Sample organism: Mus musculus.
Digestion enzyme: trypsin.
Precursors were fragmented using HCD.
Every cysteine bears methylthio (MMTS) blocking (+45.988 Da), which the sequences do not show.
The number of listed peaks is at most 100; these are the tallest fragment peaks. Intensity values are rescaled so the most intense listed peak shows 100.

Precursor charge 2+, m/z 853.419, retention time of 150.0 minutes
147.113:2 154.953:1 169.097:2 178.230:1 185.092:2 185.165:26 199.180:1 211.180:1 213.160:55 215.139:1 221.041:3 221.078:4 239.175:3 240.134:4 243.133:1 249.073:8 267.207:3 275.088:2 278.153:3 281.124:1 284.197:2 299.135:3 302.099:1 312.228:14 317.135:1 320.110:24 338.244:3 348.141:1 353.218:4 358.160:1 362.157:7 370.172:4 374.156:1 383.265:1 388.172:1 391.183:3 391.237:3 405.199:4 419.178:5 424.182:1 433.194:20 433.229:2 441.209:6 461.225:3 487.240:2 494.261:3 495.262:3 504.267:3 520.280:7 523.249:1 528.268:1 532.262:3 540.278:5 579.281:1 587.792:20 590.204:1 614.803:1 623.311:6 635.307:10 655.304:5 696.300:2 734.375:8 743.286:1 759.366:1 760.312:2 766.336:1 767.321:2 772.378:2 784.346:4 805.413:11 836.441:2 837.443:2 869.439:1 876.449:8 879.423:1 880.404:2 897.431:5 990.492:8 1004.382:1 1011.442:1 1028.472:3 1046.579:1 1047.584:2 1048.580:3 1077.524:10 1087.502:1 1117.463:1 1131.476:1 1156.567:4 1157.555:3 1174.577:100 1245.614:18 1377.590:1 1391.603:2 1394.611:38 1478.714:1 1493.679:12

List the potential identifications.
VLVCAPSNAAVDELMK, probability 0.99

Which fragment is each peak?
147.113	y1
169.097	AP internal
185.092	PS internal
185.165	a2
213.160	b2
215.139	EL-CO internal
221.041	CA internal
221.078	VC-CO internal
243.133	EL internal
249.073	VC internal
278.153	y2
281.124	PSN-H2O internal
299.135	PSN internal
312.228	b3
320.110	VCA internal
358.160	DEL internal
362.157	LVC internal
370.172	APSN internal
391.237	y3
433.194	LVCA internal
433.229	a4
441.209	PSNAA internal
461.225	b4
487.240	y9-NH3(2+)
504.267	a5
520.280	y4
532.262	b5
540.278	PSNAAV internal
579.281	y11-NH3(2+)
587.792	y11(2+)
614.803	y12-NH3(2+)
623.311	y12(2+)
635.307	y5
734.375	y6
805.413	y7
876.449	y8
990.492	y9
1077.524	y10
1156.567	y11-H2O
1157.555	y11-NH3
1174.577	y11
1245.614	y12
1377.590	y13-NH3
1394.611	y13
1493.679	y14